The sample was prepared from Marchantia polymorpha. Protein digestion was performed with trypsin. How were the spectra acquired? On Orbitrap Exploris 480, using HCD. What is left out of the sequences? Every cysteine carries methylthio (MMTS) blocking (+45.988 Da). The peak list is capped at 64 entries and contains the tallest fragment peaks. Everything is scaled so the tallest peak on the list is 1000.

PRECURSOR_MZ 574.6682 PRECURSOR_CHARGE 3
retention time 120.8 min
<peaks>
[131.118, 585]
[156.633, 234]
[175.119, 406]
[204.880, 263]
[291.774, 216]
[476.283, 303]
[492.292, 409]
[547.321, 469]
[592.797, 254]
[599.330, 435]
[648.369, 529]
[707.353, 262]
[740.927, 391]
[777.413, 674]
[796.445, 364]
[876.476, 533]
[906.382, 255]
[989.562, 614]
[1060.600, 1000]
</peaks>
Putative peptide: LQGILHALVETASTLR
Reliability: 99%
Close rivals: nothing close
Modifications: none; Bonds covered: 10 of 15; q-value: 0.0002; Measured neutral mass: 1720.983 Da
Ions assigned: 175.119 y1; 476.283 y4; 547.321 y5; 599.330 y11 2+; 648.369 y6; 740.927 y14 2+; 777.413 y7; 796.445 y15-NH3 2+; 876.476 y8; 989.562 y9; 1060.600 y10